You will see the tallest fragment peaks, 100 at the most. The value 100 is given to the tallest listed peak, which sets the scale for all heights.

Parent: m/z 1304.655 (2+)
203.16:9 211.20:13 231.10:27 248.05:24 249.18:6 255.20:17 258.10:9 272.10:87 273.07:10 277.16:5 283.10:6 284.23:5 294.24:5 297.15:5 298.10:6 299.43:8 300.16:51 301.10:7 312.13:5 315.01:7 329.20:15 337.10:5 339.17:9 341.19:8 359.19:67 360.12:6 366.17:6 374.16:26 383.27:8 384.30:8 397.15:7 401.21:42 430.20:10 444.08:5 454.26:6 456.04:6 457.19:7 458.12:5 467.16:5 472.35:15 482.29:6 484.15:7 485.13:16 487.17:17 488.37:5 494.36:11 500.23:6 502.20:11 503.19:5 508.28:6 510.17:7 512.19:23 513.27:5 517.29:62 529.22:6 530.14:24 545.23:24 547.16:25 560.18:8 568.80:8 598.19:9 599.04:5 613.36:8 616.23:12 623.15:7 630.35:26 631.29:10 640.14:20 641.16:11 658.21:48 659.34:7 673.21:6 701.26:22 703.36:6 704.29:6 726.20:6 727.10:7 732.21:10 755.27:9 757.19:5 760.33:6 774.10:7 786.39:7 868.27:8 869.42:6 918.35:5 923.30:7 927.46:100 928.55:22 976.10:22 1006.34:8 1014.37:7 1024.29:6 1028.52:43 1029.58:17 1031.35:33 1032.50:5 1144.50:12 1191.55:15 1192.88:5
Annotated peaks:
272.10: y2
329.20: y3
430.20: y4
517.29: y5
630.35: y6
701.26: y7
927.46: y9
1028.52: y10
1191.55: y11
976.10: y18++
300.16: b2
401.21: b3
530.14: b4
658.21: b5
755.27: b6
1031.35: b8
1144.50: b9
255.20: y2-NH3
312.13: y3-NH3
500.23: y5-NH3
613.36: y6-NH3
383.27: b3-H2O
512.19: b4-H2O
502.20: a4
513.27: b4-H2O M+1
631.29: y6 M+1
659.34: b5 M+1
928.55: y9 M+1
1029.58: y10 M+1
1032.50: b8 M+1
Candidates:
1. WITEQPLYIESGYTPEAISTGPR [near certain]
Chemical formula: C119H178N28O38 | Backbone bonds with an ion: 16 of 22 | Precursor neutral mass: 2607.295 Da | Residues the ladder does not order: W1-I2, L7-Y8, E10-G12, P15-E16, P22-R23

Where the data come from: organism=Bacillus subtilis subsp. subtilis NCIB 3610 = ATCC 6051 = DSM 10. Sample details: strain: NCIB 3610; material: pellicle biofilm cells; time: 28 h. The protease here was trypsin. Frag. method: HCD. Low-resolution MS/MS; allow 0.5 m/z on fragment masses.